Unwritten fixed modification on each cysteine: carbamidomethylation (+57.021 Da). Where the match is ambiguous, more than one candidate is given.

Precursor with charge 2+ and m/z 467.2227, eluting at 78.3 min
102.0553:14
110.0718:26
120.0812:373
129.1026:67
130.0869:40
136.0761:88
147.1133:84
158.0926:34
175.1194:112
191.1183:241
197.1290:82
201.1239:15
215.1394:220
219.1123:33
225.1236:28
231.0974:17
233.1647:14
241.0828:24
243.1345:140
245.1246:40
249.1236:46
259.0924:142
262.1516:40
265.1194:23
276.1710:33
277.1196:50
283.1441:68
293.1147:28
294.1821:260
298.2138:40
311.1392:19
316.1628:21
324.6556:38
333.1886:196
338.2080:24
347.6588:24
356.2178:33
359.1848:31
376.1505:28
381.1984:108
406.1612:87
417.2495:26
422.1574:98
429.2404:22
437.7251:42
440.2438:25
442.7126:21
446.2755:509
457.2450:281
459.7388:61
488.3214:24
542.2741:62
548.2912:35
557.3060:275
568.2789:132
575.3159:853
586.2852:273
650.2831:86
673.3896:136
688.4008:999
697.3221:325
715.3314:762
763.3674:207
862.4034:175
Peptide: AFEEYFK
Chance of being right: 99%
Modifications: none; Molecular formula: C46H60N8O13; Theoretical neutral mass: 932.4280 Da; Intensity explained: 40%; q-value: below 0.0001; Neutral mass: 932.431 Da; Stretches of unproven order: none
Fragment annotation:
102.0553:14 [imm. E]
110.0718:26 [none]
120.0812:373 [imm. F]
129.1026:67 [y1-H2O]
130.0869:40 [y1-NH3]
136.0761:88 [imm. Y]
147.1133:84 [y1]
158.0926:34 [none]
175.1194:112 [none]
191.1183:241 [a2]
197.1290:82 [none]
201.1239:15 [none]
215.1394:220 [none]
219.1123:33 [b2]
225.1236:28 [none]
231.0974:17 [none]
233.1647:14 [none]
241.0828:24 [none]
243.1345:140 [none]
245.1246:40 [none]
249.1236:46 [none]
259.0924:142 [none]
262.1516:40 [none]
265.1194:23 [none]
276.1710:33 [y2-H2O]
277.1196:50 [none]
283.1441:68 [none]
293.1147:28 [none]
294.1821:260 [y2]
298.2138:40 [none]
311.1392:19 [none]
316.1628:21 [none]
324.6556:38 [none]
333.1886:196 [none]
338.2080:24 [none]
347.6588:24 [none]
356.2178:33 [none]
359.1848:31 [none]
376.1505:28 [none]
381.1984:108 [none]
406.1612:87 [int FEE]
417.2495:26 [none]
422.1574:98 [int EEY]
429.2404:22 [none]
437.7251:42 [none]
440.2438:25 [none]
442.7126:21 [none]
446.2755:509 [none]
457.2450:281 [y3]
459.7388:61 [none]
488.3214:24 [none]
542.2741:62 [none]
548.2912:35 [none]
557.3060:275 [none]
568.2789:132 [y4-H2O]
575.3159:853 [none]
586.2852:273 [y4]
650.2831:86 [none]
673.3896:136 [none]
688.4008:999 [none]
697.3221:325 [y5-H2O]
715.3314:762 [y5]
763.3674:207 [none]
862.4034:175 [y6]

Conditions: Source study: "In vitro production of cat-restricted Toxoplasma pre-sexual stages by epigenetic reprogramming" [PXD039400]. Species in the dataset: Homo sapiens and Toxoplasma gondii RH. Sample details: strain: RH AP2XII-1 mAID / AP2XI-2 mAID; material: infected human foreskin fibroblast cells; genotype: AP2XII-1 and AP2XI-2 conditional double knockdown (auxin-inducible degron); treatment: indole-3-acetic acid (AP2 depletion); time: 48 h; medium: DMEM with 10% fetal bovine serum. The digest was prepared with trypsin. The mass spectrometer used for acquisition was Q Exactive HF.